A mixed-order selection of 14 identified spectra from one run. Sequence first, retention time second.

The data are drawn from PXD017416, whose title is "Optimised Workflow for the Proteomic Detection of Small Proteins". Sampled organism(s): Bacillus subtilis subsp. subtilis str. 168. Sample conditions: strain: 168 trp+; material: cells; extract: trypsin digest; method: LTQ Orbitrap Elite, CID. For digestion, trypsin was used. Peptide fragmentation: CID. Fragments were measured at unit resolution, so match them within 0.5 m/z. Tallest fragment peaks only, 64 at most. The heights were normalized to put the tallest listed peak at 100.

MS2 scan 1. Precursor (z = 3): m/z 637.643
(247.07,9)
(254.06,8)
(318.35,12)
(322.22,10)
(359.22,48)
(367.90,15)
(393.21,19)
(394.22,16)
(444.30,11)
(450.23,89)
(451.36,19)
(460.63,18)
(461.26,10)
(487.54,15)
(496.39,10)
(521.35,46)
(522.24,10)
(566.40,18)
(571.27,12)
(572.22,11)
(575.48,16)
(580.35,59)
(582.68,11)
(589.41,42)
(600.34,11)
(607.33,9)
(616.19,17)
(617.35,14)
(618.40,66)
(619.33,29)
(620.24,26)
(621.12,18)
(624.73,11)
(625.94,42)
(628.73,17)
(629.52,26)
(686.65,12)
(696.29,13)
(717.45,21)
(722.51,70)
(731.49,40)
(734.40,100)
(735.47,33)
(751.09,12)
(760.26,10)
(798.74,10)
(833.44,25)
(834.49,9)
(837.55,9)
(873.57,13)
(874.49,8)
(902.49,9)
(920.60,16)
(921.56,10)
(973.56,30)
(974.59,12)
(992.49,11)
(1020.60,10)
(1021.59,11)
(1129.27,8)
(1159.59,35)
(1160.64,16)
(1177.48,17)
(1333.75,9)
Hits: {"EWKPYTDAWVNAGAFR": "high, 99%"}
Annotated peaks: 734.40 [y7], 450.23 [y4], 722.51 [b12-H2O++], 580.35 [b9-H2O++], 521.35 [y5], 589.41 [b9++], 731.49 [b12++], 735.47 [y7 isotope], 393.21 [y3], 451.36 [y4 isotope], 460.63 [y8++ or b7++], 1177.48 [b9], 920.60 [y8], 367.90 [y7++], 696.29 [b11++], 751.09 [b13-H2O++], 318.35 [y6++], 444.30 [b3], 798.74 [y14++], 522.24 [y5 isotope], 496.39 [y9++ or b8++], 921.56 [y8 isotope], 322.22 [y2]
Retention time: 103.3 min

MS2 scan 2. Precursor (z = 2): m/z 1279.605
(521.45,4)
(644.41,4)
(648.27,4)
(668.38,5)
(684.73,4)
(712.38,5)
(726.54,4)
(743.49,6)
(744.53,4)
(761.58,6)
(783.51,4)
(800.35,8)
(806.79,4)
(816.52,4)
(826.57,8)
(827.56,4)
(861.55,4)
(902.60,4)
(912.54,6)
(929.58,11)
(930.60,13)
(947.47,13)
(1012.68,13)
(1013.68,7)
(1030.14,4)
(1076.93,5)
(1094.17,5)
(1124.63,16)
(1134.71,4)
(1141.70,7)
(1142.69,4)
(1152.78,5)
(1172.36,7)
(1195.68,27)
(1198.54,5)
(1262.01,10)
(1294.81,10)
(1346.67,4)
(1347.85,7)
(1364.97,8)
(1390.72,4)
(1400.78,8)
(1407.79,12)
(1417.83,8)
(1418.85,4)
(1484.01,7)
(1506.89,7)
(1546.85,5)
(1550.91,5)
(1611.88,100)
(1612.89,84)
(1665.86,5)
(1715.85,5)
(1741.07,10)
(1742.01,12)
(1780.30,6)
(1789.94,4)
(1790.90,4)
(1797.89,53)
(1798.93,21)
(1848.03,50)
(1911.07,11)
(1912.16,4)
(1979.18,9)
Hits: {"TNGVEFLGEPNQMEWGTFVQFK": "high, 99%"}
Annotated peaks: 1611.88 [y13], 1612.89 [y13 isotope], 1797.89 [y15], 1798.93 [y15 isotope], 1124.63 [y9-NH3], 930.60 [b9-NH3], 947.47 [b9], 1012.68 [y8], 1742.01 [y14 isotope], 929.58 [b9-H2O], 1911.07 [y16], 1741.07 [y14], 826.57 [y7], 1417.83 [b13], 1172.36 [y20++], 1013.68 [y8 isotope], 1141.70 [y9], 761.58 [b7], 743.49 [b7-H2O], 1715.85 [b15-NH3], 1094.17 [y18++], 668.38 [y5], 1546.85 [b14], 521.45 [y4], 648.27 [b6], 1912.16 [y16 isotope], 827.56 [y7 isotope], 1790.90 [b16 isotope], 1142.69 [y9 isotope], 1418.85 [b13 isotope], 1789.94 [b16], 1134.71 [y19-H2O++]
Retention time: 141.2 min

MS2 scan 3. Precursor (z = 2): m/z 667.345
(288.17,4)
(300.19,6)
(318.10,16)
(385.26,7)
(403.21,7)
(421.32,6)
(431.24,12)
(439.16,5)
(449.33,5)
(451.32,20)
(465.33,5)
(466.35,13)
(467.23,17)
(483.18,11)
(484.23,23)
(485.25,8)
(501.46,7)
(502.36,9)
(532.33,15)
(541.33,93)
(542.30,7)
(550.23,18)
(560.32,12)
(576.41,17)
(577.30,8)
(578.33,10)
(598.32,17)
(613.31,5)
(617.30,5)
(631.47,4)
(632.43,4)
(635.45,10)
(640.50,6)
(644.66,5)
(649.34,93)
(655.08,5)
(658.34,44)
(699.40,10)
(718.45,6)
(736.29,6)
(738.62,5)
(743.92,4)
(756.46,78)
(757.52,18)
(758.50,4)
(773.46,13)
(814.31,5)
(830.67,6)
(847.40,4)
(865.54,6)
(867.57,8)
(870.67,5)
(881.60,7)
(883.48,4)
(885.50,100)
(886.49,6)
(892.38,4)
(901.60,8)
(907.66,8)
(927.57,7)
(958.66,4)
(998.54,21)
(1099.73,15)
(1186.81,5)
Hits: {"FSTIEGTFYLR": "high, 99%"}
Annotated peaks: 885.50 [y7], 541.33 [y9-H2O++], 756.46 [y6], 658.34 [precursor-H2O++], 998.54 [y8], 451.32 [y3], 757.52 [y6 isotope], 598.32 [y4], 318.10 [b3-H2O], 1099.73 [y9], 560.32 [b5-H2O], 431.24 [b4-H2O], 578.33 [b5], 699.40 [y5], 635.45 [b6], 867.57 [y7-H2O], 865.54 [b8-H2O], 421.32 [a4], 718.45 [b7-H2O], 886.49 [y7 isotope], 736.29 [b7], 449.33 [b4], 617.30 [b6-H2O], 1186.81 [y10], 883.48 [b8], 288.17 [y2]
Retention time: 97.9 min

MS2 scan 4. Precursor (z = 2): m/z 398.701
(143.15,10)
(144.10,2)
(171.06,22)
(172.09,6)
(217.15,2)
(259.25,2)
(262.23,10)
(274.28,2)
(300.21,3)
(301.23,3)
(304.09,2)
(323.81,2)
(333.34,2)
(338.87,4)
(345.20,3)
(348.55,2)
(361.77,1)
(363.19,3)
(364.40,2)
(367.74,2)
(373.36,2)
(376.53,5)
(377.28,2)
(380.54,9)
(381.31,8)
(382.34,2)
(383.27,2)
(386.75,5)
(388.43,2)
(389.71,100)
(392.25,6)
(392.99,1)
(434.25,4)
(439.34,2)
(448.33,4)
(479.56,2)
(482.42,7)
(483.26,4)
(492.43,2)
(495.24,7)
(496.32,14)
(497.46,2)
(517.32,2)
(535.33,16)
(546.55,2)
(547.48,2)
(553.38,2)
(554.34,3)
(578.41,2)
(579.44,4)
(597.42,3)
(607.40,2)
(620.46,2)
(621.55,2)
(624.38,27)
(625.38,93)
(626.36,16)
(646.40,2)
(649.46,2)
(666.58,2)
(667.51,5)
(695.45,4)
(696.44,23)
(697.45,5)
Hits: {"FNTTASR": "fairly high, 95%"}
Annotated peaks: 389.71 [precursor-H2O++], 535.33 [y5 or b5], 262.23 [y2 or b2], 434.25 [y4], 363.19 [b3], 345.20 [b3-H2O], 333.34 [y3], 649.46 [y6]
Retention time: 13.4 min

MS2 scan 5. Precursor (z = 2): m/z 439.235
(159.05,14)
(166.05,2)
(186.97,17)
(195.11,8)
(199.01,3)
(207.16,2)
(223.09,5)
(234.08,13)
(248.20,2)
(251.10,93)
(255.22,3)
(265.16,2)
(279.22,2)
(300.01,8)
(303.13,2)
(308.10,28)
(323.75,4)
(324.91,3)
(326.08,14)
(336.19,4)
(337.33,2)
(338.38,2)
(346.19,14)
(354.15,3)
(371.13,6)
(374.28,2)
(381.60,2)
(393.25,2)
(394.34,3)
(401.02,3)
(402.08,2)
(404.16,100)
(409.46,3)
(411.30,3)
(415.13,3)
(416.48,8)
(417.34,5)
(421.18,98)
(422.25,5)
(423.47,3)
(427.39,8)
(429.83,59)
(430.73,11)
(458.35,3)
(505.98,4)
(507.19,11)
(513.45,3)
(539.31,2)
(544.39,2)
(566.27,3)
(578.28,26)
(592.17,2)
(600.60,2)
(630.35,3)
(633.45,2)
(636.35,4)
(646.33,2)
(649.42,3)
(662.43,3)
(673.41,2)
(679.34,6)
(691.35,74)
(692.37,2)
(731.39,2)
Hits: {"SVIASGDTK": "high, 99%"}
Annotated peaks: 691.35 [y7], 429.83 [precursor-H2O++], 578.28 [y6], 186.97 [b2], 159.05 [a2], 346.19 [y7++ or y3-NH3], 507.19 [y5], 300.01 [b3], 371.13 [b4], 630.35 [b7], 248.20 [y2], 692.37 [y7 isotope], 731.39 [b8]
Retention time: 15.3 min

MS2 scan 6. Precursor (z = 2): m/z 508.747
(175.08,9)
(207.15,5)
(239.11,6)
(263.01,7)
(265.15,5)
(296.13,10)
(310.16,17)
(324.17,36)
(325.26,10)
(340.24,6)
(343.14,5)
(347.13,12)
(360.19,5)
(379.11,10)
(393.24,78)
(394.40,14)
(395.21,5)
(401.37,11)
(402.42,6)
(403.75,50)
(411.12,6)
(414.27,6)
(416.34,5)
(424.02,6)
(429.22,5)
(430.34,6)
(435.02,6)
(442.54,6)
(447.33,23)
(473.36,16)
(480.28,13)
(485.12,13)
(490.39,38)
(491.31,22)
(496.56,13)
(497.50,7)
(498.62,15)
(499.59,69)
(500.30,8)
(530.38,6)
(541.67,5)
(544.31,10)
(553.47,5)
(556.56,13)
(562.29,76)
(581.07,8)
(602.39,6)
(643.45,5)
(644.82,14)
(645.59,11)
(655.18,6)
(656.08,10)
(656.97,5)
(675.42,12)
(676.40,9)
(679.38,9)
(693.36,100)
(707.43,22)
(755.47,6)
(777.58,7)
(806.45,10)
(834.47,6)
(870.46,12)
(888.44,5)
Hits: {"[-17.0265]-QVIMDHYK": "high, 99%"}
Annotated peaks: 693.36 [y5], 562.29 [y4], 499.59 [precursor-H2O++], 403.75 [y6++], 324.17 [b3], 447.33 [y3], 707.43 [b6], 310.16 [y2], 347.13 [y5++], 870.46 [b7], 806.45 [y6], 544.31 [y4-H2O], 679.38 [a6], 430.34 [y3-NH3], 888.44 [y7-NH3], 429.22 [y3-H2O]
Retention time: 55.1 min

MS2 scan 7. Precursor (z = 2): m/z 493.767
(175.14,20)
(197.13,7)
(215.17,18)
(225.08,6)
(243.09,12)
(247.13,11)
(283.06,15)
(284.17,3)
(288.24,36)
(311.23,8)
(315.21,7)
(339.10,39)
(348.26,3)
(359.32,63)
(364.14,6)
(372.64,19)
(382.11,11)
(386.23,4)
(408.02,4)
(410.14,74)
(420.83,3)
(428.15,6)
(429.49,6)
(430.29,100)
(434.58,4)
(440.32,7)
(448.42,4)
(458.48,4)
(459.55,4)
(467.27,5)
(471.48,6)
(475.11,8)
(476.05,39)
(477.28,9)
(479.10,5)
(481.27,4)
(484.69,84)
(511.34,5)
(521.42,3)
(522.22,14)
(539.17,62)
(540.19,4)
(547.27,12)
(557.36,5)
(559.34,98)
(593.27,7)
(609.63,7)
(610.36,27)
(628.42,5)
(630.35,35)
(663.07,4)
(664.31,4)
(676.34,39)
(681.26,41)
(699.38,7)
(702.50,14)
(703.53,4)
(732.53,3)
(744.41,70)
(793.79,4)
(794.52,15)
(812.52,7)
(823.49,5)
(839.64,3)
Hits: {"EINAEAALR": "high, 99%"}
Annotated peaks: 430.29 [y4], 559.34 [y5], 484.69 [precursor-H2O++], 744.41 [y7], 359.32 [y3], 339.10 [b3-H2O], 288.24 [y2], 630.35 [y6], 610.36 [b6-H2O], 175.14 [y1], 372.64 [y7++], 215.17 [a2], 794.52 [b8-H2O], 243.09 [b2], 812.52 [b8], 699.38 [b7], 428.15 [b4], 225.08 [b2-H2O], 557.36 [b5], 628.42 [b6]
Retention time: 47.1 min

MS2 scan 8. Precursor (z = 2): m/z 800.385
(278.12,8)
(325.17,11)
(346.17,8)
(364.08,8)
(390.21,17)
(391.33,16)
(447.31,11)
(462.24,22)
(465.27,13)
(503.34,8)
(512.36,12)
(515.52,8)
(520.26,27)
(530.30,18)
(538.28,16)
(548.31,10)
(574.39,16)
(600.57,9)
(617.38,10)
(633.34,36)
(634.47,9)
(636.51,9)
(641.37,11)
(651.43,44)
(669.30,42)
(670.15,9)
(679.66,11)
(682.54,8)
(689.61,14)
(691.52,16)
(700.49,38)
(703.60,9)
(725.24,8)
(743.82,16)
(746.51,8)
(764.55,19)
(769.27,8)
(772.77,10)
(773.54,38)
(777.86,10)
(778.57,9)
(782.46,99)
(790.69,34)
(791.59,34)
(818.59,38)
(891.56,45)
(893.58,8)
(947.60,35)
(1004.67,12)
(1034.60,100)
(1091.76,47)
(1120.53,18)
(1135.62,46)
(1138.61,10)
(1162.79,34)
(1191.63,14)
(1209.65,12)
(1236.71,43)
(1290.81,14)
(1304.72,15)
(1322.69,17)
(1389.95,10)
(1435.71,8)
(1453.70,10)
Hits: {"EAYTTSEENLALMK": "high, 99%"}
Annotated peaks: 1034.60 [y9], 782.46 [b7], 1135.62 [y10], 1236.71 [y11], 818.59 [y7], 700.49 [y12++], 947.60 [y8], 462.24 [y4], 1120.53 [b10-H2O], 1322.69 [b12], 691.52 [y12-H2O++], 538.28 [a5], 391.33 [y3], 1304.72 [b12-H2O], 689.61 [y6], 1191.63 [b11-H2O], 465.27 [b4], 1209.65 [b11], 447.31 [b4-H2O], 1138.61 [b10], 1453.70 [b13], 548.31 [b5-H2O], 364.08 [b3], 1435.71 [b13-H2O], 278.12 [y2], 346.17 [b3-H2O]
Retention time: 74.5 min

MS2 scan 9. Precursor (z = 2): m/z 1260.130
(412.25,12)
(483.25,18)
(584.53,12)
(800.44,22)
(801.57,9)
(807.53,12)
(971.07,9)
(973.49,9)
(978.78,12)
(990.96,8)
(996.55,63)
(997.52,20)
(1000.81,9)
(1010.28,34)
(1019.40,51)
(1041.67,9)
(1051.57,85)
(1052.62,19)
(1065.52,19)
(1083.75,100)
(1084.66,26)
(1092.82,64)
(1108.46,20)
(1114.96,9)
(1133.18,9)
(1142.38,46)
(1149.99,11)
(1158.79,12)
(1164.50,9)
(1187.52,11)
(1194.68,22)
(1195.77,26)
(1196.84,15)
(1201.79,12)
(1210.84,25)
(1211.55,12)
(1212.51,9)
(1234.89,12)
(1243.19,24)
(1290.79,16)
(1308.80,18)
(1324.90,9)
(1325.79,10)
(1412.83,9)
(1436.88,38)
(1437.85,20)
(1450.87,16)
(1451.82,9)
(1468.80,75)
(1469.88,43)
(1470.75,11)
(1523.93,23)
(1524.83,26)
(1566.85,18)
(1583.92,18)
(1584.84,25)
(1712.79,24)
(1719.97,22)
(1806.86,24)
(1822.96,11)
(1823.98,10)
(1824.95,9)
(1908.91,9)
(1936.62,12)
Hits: {"VHVFPVQEDGSLQSPVSEAAHTGK": "high, 99%"}
Annotated peaks: 1083.75 [y11], 1051.57 [b9], 1468.80 [y15], 1092.82 [y21++], 996.55 [y10], 1019.40 [y20++], 1142.38 [y22++], 1469.88 [y15 isotope], 1436.88 [b13], 1010.28 [y20-H2O++], 1195.77 [b11], 1524.83 [b14 isotope], 1084.66 [y11 isotope], 1210.84 [y23++], 1712.79 [y17], 1806.86 [b17], 1523.93 [b14], 1194.68 [y12-NH3], 800.44 [y8], 1719.97 [b16], 997.52 [y10 isotope], 1108.46 [b10], 1437.85 [b13 isotope], 1052.62 [b9 isotope], 1065.52 [y11-H2O], 1566.85 [y16-NH3], 483.25 [b4], 1308.80 [b12], 1583.92 [y16], 1290.79 [b12-H2O], 1450.87 [y15-H2O], 1196.84 [b11 isotope], 807.53 [b7], 1158.79 [b22++], 1211.55 [y12], 584.53 [y6], 1822.96 [y18-H2O], 1823.98 [y18-H2O isotope], 1212.51 [y12 isotope], 1451.82 [y15-H2O isotope], 801.57 [y8 isotope], 1324.90 [y13]
Retention time: 75.0 min

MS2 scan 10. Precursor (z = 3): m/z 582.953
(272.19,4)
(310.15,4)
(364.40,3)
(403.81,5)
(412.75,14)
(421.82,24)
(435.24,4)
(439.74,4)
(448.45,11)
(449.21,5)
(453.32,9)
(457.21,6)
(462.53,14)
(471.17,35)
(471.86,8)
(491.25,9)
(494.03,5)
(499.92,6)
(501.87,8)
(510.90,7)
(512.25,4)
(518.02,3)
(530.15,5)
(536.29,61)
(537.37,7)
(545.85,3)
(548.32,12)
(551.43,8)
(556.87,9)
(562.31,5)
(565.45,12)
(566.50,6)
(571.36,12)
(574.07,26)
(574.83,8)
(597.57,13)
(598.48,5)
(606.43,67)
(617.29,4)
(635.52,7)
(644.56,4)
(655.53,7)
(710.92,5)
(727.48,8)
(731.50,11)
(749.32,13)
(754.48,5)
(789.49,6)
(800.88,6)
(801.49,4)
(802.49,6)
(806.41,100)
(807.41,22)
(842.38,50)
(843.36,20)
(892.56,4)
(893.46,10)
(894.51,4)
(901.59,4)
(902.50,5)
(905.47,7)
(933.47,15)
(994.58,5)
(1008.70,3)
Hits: {"HIFNTNDVGNVPEYK": "high, 99%"}
Annotated peaks: 806.41 [y7], 606.43 [b11++], 536.29 [y4], 842.38 [b7], 471.17 [b8++], 421.82 [b7++], 807.41 [y7 isotope], 843.36 [b7 isotope], 412.75 [b7-H2O++], 749.32 [y6], 597.57 [b11-H2O++], 731.50 [y6-H2O], 453.32 [y8++], 556.87 [b10++], 501.87 [y9-H2O++], 727.48 [b6], 905.47 [y8], 537.37 [y4 isotope], 510.90 [y9++], 499.92 [b9++], 800.88 [b14++], 403.81 [y7++], 512.25 [b4], 617.29 [y5-H2O], 310.15 [y2]
Retention time: 67.2 min

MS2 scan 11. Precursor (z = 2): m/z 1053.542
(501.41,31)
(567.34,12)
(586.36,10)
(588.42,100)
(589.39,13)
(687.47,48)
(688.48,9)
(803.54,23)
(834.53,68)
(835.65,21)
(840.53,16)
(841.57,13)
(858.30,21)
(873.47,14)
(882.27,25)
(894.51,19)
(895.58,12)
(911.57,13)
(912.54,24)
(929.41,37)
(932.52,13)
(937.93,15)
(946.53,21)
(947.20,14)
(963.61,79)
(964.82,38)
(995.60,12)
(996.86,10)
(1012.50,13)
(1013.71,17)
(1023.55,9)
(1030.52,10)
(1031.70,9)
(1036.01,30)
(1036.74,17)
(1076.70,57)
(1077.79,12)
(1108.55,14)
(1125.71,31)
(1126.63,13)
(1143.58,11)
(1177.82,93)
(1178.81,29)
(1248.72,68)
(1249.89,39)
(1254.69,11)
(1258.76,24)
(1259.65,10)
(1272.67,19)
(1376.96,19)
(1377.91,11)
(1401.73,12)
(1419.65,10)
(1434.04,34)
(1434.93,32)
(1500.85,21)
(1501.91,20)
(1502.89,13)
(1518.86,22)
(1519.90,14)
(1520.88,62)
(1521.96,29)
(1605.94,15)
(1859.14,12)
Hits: {"TIENQSGQATIEFVSGPVTK": "high, 99%"}
Annotated peaks: 588.42 [y6], 1177.82 [y11], 963.61 [y9], 834.53 [y8], 1248.72 [y12], 1520.88 [y15], 1076.70 [y10], 687.47 [y7], 1249.89 [y12 isotope], 929.41 [b9], 1434.04 [y14], 1434.93 [y14 isotope], 1125.71 [b11-H2O], 501.41 [y5], 1521.96 [y15 isotope], 1178.81 [y11 isotope], 882.27 [y17++], 912.54 [b9-NH3], 1518.86 [b14], 1500.85 [b14-H2O], 946.53 [y9-NH3 or y18++], 835.65 [y8 isotope], 1501.91 [b14-H2O isotope], 1272.67 [b12], 1376.96 [y13], 840.53 [b8-H2O], 1605.94 [b15], 1519.90 [b14 isotope], 1012.50 [b10-H2O], 911.57 [b9-H2O], 589.39 [y6 isotope], 1401.73 [b13-H2O], 1077.79 [y10 isotope], 1859.14 [b18], 1377.91 [y13 isotope], 1143.58 [b11], 1254.69 [b12-H2O], 1030.52 [b10], 586.36 [b5], 1419.65 [b13], 688.48 [y7 isotope]
Retention time: 85.7 min

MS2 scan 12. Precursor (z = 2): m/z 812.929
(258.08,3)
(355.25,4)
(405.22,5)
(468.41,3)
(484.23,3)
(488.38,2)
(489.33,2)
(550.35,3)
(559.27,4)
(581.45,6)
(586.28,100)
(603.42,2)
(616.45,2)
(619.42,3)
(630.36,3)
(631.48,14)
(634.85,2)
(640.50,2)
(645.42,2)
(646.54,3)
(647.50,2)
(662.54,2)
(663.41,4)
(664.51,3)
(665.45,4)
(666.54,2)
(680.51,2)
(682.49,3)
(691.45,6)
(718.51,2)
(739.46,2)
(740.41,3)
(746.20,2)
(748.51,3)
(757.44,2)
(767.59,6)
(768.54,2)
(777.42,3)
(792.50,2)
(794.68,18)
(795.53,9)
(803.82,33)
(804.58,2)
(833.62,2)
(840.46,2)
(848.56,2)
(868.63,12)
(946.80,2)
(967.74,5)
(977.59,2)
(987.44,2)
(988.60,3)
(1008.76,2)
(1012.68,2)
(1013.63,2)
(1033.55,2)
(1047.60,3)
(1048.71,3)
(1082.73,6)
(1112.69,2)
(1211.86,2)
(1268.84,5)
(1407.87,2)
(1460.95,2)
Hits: {"ENLGEDVTSVLIHAK": "high, 99%"}
Annotated peaks: 803.82 [precursor-H2O++], 868.63 [y8], 767.59 [y7], 1082.73 [y10], 581.45 [y5], 691.45 [y13++], 1268.84 [y12], 967.74 [y9], 355.25 [y3], 468.41 [y4], 748.51 [y14++], 740.41 [b7-NH3], 682.49 [y13-H2O++], 630.36 [a6], 1460.95 [b14-H2O], 739.46 [b7-H2O], 768.54 [y7 isotope], 840.46 [b8-H2O], 680.51 [y6], 662.54 [y6-H2O], 757.44 [b7]
Retention time: 105.8 min

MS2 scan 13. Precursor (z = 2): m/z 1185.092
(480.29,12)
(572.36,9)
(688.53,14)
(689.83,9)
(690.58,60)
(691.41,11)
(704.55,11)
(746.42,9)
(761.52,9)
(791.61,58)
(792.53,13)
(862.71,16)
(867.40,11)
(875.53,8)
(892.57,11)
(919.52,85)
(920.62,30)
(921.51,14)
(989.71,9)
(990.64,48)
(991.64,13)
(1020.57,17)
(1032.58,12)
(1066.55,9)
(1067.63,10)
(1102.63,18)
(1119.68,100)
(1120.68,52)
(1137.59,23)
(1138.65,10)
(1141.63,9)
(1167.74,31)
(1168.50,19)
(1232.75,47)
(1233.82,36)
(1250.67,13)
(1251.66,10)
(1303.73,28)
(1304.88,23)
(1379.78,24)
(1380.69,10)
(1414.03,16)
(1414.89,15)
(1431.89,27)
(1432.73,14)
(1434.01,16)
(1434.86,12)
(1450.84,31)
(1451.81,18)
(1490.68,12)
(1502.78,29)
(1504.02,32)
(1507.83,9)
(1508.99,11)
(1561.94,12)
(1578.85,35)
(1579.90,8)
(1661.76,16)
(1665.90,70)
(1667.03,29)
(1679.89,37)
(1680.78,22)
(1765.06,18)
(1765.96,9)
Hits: {"NSNASMVYAQAIEAGATPLYLGK": "high, 99%"}
Annotated peaks: 1119.68 [y11], 919.52 [y9], 1665.90 [y16], 690.58 [y6], 791.61 [y7], 1120.68 [y11 isotope], 990.64 [y10], 1232.75 [y12], 1679.89 [b17], 1233.82 [y12 isotope], 1578.85 [b16], 1450.84 [b14], 920.62 [y9 isotope], 1667.03 [y16 isotope], 1502.78 [y15], 1303.73 [y13], 1431.89 [y14], 1379.78 [b13], 1304.88 [y13 isotope], 1137.59 [b11], 1680.78 [b17 isotope], 1765.06 [y17], 1451.81 [b14 isotope], 1102.63 [y11-NH3], 1661.76 [b17-H2O], 862.71 [y8], 792.53 [y7 isotope], 991.64 [y10 isotope], 1250.67 [b12], 1490.68 [b15-NH3], 480.29 [y4], 691.41 [y6 isotope], 867.40 [b8], 1508.99 [b15 isotope], 1380.69 [b13 isotope], 1138.65 [b11 isotope], 1251.66 [b12 isotope], 1507.83 [b15], 1765.96 [y17 isotope], 1066.55 [b10], 1579.90 [b16 isotope]
Retention time: 117.0 min

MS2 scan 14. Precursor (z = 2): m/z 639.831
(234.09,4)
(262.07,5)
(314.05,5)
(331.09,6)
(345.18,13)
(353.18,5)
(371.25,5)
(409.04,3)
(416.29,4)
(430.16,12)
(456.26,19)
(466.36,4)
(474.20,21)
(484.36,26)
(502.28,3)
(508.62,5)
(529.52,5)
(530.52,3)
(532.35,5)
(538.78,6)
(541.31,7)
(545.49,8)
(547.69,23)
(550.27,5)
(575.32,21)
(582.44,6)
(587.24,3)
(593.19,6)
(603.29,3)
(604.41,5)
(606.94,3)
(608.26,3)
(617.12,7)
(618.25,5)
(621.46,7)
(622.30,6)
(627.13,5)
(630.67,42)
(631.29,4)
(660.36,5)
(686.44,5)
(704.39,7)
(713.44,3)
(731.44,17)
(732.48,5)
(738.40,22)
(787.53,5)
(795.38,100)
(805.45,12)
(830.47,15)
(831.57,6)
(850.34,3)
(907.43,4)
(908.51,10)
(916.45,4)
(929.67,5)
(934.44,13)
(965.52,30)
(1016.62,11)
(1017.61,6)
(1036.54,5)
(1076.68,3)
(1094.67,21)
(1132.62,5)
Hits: {"ALEGLGYTEPTK": "high, 99%"}
Annotated peaks: 795.38 [y7], 630.67 [precursor-H2O++], 965.52 [y9], 484.36 [b5], 547.69 [y10++], 738.40 [y6], 575.32 [y5], 1094.67 [y10], 474.20 [y4], 456.26 [a5 or y4-H2O], 345.18 [y3], 934.44 [b9], 805.45 [b8], 908.51 [y8], 704.39 [b7], 541.31 [b6], 686.44 [b7-H2O], 1132.62 [b11], 604.41 [y11++], 371.25 [b4], 353.18 [b4-H2O], 916.45 [b9-H2O], 466.36 [b5-H2O]
Retention time: 61.1 min